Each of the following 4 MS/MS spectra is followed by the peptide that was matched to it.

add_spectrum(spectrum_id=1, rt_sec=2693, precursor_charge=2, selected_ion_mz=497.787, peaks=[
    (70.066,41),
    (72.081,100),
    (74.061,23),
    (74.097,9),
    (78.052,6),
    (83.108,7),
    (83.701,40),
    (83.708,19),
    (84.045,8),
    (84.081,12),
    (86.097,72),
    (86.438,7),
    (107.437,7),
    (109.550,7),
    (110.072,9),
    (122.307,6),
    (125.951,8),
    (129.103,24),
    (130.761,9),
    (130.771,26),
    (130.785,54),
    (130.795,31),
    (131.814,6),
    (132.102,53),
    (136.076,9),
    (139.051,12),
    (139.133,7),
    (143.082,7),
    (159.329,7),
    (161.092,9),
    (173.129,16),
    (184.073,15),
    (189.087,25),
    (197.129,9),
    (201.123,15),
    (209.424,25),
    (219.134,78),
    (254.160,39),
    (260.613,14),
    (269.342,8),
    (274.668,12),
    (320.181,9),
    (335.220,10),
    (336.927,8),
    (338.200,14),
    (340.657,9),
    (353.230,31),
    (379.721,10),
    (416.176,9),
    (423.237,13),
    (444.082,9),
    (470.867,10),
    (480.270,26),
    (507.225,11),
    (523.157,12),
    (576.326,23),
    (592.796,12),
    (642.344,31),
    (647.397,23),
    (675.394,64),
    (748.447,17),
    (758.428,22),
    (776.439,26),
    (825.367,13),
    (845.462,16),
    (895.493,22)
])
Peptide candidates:
* VPRPPQTSL: confident, 99%
Peak annotations: 70.066 (imm. P), 72.081 (imm. V), 74.061 (imm. T), 84.045 (imm. Q-NH3), 86.097 (imm. L/I), 132.102 (y1), 161.092 (int. TS-CO), 189.087 (int. TS), 197.129 (b2), 201.123 (y2-H2O), 219.134 (y2), 254.160 (int. PR), 320.181 (y3), 335.220 (b3-H2O), 338.200 (b6++), 353.230 (b3), 379.721 (b7-H2O++), 423.237 (b8-H2O++), 576.326 (int. PRPPQ), 642.344 (y6), 647.397 (a6), 675.394 (b6), 748.447 (a7), 758.428 (b7-H2O), 776.439 (b7), 845.462 (b8-H2O), 895.493 (y8)

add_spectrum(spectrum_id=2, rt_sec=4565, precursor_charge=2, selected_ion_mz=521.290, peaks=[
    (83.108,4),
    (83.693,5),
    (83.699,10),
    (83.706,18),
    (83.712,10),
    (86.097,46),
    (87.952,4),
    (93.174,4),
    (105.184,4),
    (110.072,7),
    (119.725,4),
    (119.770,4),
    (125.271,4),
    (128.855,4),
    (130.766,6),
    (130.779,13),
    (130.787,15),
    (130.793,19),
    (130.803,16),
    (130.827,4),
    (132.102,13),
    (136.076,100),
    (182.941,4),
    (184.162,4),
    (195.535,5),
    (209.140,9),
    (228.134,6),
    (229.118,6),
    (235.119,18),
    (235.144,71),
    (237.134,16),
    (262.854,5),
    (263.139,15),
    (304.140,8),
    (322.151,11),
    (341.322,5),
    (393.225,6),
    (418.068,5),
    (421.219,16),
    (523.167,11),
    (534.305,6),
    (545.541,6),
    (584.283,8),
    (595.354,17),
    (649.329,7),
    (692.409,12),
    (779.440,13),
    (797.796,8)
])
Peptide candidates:
* VYSPHVLNL: confident, 99%
Peak annotations: 86.097 (imm. L/I), 110.072 (imm. H), 132.102 (y1), 136.076 (imm. Y), 209.140 (int. HV-CO), 228.134 (y2-H2O), 229.118 (y2-NH3), 235.119 (int. PH), 235.144 (a2), 237.134 (int. HV), 263.139 (b2), 304.140 (int. SPH-H2O), 322.151 (int. SPH), 421.219 (int. SPHV), 584.283 (b5), 595.354 (y5), 692.409 (y6), 779.440 (y7)

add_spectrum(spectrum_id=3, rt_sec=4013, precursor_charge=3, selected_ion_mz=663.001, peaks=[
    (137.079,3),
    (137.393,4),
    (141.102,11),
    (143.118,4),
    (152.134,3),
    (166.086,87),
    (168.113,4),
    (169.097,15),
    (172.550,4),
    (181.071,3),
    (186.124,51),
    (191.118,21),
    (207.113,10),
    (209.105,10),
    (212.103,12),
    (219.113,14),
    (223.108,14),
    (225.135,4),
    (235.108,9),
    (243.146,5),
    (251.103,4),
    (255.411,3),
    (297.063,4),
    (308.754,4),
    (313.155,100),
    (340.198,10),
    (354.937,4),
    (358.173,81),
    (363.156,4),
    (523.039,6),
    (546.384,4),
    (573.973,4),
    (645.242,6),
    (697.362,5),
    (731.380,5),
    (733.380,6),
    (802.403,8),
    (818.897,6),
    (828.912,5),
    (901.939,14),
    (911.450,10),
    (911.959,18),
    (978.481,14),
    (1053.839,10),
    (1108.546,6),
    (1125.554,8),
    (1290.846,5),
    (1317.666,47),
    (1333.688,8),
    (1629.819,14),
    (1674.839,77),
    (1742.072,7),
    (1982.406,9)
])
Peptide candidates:
* GKGDPNKPRGKMSSYAFF: probable, 90%
Peak annotations: 166.086 (y1), 168.113 (b2-H2O), 169.097 (b2-NH3), 186.124 (b2), 207.113 (int. YA-CO), 212.103 (int. PN), 219.113 (b5-H2O++), 223.108 (int. SY-CO), 225.135 (b3-H2O), 235.108 (int. YA), 243.146 (b3), 251.103 (int. SY), 313.155 (y2), 340.198 (int. PNK), 358.173 (b4), 697.362 (b7), 802.403 (b15++), 828.912 (b16-H2O++), 911.450 (b17++), 911.959 (b17++ isotope), 1629.819 (y14), 1674.839 (b16)

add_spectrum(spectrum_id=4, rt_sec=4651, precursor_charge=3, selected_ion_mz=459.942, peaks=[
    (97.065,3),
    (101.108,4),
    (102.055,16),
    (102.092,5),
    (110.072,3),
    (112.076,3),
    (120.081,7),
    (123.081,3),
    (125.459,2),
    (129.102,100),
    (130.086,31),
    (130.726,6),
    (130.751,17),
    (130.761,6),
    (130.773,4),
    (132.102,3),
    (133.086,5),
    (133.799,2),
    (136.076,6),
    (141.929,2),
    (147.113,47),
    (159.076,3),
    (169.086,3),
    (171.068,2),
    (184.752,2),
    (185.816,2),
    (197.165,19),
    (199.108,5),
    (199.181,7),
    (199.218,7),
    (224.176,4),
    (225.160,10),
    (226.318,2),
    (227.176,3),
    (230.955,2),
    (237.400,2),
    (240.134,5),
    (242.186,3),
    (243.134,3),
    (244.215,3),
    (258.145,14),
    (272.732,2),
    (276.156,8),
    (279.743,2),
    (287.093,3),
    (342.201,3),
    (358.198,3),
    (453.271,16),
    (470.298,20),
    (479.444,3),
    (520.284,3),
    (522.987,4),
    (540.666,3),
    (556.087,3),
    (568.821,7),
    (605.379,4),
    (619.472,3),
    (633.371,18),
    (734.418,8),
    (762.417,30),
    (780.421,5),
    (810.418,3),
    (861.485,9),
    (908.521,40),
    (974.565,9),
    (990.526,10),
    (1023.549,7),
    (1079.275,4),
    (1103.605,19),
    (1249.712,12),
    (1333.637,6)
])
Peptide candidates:
* KLLDIRSYLEK: confident, 99%
Peak annotations: 101.108 (a1), 102.055 (imm. E), 129.102 (y1-H2O), 130.086 (y1-NH3), 136.076 (imm. Y), 147.113 (y1), 224.176 (b2-H2O), 225.160 (b2-NH3), 242.186 (b2), 258.145 (y2-H2O), 276.156 (y2), 342.201 (int. LLD), 453.271 (b4-NH3), 470.298 (b4), 568.821 (y9++), 908.521 (y7), 1023.549 (y8), 1249.712 (y10)

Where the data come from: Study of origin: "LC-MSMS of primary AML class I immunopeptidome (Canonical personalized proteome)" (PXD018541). This one is from Homo sapiens. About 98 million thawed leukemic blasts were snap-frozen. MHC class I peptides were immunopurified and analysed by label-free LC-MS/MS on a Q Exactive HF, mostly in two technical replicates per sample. Prep note: protease digestion skipped. For these measurements the instrument was Q Exactive HF.